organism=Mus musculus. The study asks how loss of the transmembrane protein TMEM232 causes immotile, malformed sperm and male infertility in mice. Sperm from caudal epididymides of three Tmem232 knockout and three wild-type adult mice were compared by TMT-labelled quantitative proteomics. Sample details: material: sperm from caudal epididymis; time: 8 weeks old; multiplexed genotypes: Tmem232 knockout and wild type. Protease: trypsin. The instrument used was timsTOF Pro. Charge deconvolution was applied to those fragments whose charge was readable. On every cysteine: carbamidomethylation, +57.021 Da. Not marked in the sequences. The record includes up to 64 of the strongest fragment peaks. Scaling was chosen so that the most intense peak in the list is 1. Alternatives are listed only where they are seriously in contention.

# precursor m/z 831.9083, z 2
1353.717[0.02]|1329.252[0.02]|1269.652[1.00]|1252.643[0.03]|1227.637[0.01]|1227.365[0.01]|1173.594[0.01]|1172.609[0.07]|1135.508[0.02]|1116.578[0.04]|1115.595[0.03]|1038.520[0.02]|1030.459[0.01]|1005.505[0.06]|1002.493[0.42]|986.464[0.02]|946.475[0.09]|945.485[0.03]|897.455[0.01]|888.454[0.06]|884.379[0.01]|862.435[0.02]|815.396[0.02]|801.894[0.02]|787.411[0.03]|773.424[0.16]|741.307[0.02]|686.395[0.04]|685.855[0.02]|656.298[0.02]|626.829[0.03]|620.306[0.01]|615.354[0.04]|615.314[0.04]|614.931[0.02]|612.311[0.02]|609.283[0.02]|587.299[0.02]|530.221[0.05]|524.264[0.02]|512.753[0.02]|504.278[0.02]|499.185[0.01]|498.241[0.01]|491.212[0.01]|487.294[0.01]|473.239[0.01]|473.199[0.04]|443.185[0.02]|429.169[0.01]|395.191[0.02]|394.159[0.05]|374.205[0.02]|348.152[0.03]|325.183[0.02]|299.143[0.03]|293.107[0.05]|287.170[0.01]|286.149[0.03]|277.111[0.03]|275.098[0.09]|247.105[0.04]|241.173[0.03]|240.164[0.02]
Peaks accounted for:
- y13, 1269.652
- y10, 1002.493
- y7, 773.424
- b2-H2O, 275.098
- y12, 1172.609
- y8, 888.454
- b3, 394.159
- b5-H2O, 530.221
- y6, 686.395
- y5, 615.354
- b4-H2O, 473.199
- y11, 1115.595
- y2-NH3, 286.149
- y13-NH3, 1252.643
- y9, 945.485
- y14^2+, 685.855
- b11-H2O, 1030.459
- y4, 487.294
- b4, 491.212
- y9^2+, 473.239
Call: (+42.01)-SYTPGIGGDSAQLAQR
Assignment confidence: confident
Mass error: +0.7 ppm; Matched intensity: 68%; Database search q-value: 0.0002; Protein match: Syntaxin-7 (Stx7, O70439); Residues: 2-17; Taxon: Mus musculus